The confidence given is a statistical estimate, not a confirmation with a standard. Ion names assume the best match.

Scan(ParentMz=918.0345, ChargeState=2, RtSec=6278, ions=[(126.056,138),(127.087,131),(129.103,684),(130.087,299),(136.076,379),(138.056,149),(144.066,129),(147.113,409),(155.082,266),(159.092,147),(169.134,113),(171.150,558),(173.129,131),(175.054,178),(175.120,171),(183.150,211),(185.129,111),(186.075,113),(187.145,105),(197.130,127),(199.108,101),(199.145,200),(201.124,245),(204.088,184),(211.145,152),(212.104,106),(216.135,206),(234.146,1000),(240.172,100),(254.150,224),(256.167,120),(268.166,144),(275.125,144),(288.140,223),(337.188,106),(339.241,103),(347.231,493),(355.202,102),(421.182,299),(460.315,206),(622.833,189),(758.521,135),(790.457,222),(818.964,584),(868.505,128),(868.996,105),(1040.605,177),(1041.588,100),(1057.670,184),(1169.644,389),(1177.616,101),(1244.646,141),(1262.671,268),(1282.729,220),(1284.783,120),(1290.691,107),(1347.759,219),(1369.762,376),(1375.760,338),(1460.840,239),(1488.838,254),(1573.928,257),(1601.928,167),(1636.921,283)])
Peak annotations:
| m/z | ion |
|---|---|
| 147.113 | y1 |
| 234.146 | y2 |
| 347.231 | y3 |
| 460.315 | y4 |
| 1169.644 | y11 |
| 1282.729 | y12 |
| 1369.762 | y13 |
| 790.457 | y15^2 |
| 1636.921 | y16 |
| 818.964 | y16^2 |
| 868.505 | y17^2 |
| 199.145 | b2 |
| 256.167 | b3 |
| 1262.671 | b13 |
| 1375.760 | b14 |
| 1488.838 | b15 |
| 1601.928 | b16 |
| 129.103 | y1-H2O |
| 130.087 | y1-NH3 |
| 216.135 | y2-H2O |
| 1244.646 | b13-H2O |
| 171.150 | a2 |
| 1347.759 | a14 |
| 1460.840 | a15 |
| 1573.928 | a16 |
| 127.087 | internal GP-CO |
| 155.082 | internal GP |
| 173.129 | internal LS-CO |
| 183.150 | internal PL-CO |
| 201.124 | internal LS |
| 211.145 | internal PL |
| 254.150 | internal VGP |
| 268.166 | internal GPL |
| 355.202 | internal GPLS |
Candidate: VVGPLSIETSIGSLLLSK, carrying a sodium ion in place of a proton (+21.982 Da) at an undetermined site
Match confidence: 90%
Neutral mass: 1834.054 Da

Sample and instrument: Organisms in this study: Candidatus Kuenenia stuttgartensis and Candidatus Brocadia sapporoensis. The study characterises the surface-layer protein glycosylation of anammox bacteria, mainly Ca. Kuenenia stuttgartiensis, using a new untargeted glycoproteomics approach that bins glycan masses from high-resolution shotgun proteomics data. Enrichment culture biomass and a gel-isolated putative surface-layer protein of Ca. Brocadia sapporoensis were analysed. Sample conditions: material: enrichment culture biomass. The peptides result from digestion with trypsin. Instrument: Q Exactive, HCD.